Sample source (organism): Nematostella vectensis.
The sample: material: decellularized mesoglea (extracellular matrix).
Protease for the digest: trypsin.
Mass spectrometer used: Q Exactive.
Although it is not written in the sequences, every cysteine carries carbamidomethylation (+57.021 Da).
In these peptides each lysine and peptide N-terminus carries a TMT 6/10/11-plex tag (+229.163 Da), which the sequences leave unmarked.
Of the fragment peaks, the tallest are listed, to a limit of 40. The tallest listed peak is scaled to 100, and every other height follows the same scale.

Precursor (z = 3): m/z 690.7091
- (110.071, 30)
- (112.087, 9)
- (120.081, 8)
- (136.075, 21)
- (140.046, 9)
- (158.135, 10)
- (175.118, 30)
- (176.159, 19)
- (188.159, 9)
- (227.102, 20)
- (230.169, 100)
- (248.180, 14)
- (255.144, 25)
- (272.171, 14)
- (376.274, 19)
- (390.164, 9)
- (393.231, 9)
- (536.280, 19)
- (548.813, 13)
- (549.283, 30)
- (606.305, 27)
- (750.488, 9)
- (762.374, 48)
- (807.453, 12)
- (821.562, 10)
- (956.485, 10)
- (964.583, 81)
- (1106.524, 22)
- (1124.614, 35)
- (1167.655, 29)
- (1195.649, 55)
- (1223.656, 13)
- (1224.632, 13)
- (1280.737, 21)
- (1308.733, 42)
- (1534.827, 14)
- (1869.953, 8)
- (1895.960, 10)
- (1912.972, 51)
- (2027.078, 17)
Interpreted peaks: y1 = 175.118 | y2 = 272.171 | y4 = 536.280 | y6 = 762.374 | y9 = 1106.524 | b1 = 393.231 | b2 = 750.488 | b4 = 964.583 | b5 = 1124.614 | b6 = 1195.649 | b7 = 1308.733 | b9 = 1534.827 | y2-17 = 255.144 | a3 = 821.562 | a6 = 1167.655 | a7 = 1280.737 | int. PE = 227.102 | int. PEY = 390.164 | imm(R-17) = 112.087 | imm(Y) = 136.075 | cleaved tag = 230.169
Rank 1: YKVDCALPEYTPR
ID confidence: 0.99
Theoretical neutral mass: 2069.1021 Da
Error: +1.6 ppm
Backbone bonds with an ion: 9 of 12
Stretches of unproven order: V3-D4, P8-E9, Y10-T11